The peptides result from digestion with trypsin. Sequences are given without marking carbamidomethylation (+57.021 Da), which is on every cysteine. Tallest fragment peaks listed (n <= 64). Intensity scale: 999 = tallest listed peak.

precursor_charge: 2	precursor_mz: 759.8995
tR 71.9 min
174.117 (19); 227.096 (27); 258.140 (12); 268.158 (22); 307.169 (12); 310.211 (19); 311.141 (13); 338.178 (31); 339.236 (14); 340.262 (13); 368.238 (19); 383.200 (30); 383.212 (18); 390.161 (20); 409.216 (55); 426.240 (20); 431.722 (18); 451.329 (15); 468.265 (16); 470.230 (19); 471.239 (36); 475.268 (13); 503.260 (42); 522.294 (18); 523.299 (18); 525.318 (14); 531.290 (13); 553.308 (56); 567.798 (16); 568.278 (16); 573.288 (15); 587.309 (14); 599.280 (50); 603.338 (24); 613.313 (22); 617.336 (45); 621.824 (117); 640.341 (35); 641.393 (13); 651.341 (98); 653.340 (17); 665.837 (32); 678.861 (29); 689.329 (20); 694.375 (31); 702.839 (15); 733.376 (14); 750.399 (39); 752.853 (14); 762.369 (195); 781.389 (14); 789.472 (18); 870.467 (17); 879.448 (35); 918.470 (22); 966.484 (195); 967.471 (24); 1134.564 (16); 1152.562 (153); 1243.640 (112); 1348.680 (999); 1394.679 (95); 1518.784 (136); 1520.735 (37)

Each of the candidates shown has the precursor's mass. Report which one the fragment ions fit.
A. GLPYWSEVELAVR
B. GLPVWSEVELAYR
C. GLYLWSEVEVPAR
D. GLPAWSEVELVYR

Answer: B
Matched b and y ions stand at 1 for A, 10 for B, 1 for C and 2 for D.

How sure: 0.99
Annotated peaks:
- LPV internal, 310.211
- y2, 338.178
- y3, 409.216
- y7-NH3^2, 431.722
- EVEL internal, 471.239
- y4, 522.294
- a5, 525.318
- b5, 553.308
- y9-NH3^2, 568.278
- PVWSE internal, 599.280
- b6, 640.341
- y5, 651.341
- y11-H2O^2, 665.837
- y6-NH3, 733.376
- y6, 750.399
- y7, 879.448
- y8, 966.484
- y9-H2O, 1134.564
- y9, 1152.562
- y11, 1348.680
- precursor, 1518.784